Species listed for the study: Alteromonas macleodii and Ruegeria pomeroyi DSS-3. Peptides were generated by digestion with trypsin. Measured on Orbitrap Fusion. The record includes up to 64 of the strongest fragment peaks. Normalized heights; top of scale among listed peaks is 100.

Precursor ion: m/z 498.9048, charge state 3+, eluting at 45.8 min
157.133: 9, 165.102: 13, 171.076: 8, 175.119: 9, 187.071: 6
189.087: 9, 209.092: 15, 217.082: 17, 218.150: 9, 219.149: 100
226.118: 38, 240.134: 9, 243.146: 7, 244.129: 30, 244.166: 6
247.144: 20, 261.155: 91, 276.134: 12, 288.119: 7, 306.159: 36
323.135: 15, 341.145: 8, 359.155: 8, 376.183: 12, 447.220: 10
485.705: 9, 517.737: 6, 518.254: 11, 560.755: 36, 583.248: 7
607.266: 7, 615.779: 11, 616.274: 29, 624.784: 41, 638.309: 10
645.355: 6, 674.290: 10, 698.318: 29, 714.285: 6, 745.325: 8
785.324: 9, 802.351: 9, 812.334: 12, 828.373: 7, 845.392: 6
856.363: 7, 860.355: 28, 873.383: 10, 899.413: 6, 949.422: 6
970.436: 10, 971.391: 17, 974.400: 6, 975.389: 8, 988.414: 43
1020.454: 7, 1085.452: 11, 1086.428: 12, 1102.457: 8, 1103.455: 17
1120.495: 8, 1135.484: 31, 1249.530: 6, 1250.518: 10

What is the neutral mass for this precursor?
1493.693 Da, found by subtracting 1.00728 from the m/z and multiplying the difference by 3.

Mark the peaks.
ion	m/z
y2	261.155
y3	376.183
y4	447.220
y5	518.254
y10	1120.495
y10²⁺	560.755
y11²⁺	624.784
y12²⁺	698.318
b2	247.144
y2-H2O	243.146
y2-NH3	244.129
y3-NH3	359.155
y11-H2O²⁺	615.779
y11-NH3²⁺	616.274
a2	219.149
int(GE)	187.071
int(FQ)	276.134

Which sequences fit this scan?
1. VFQGEREMAADNK - 99%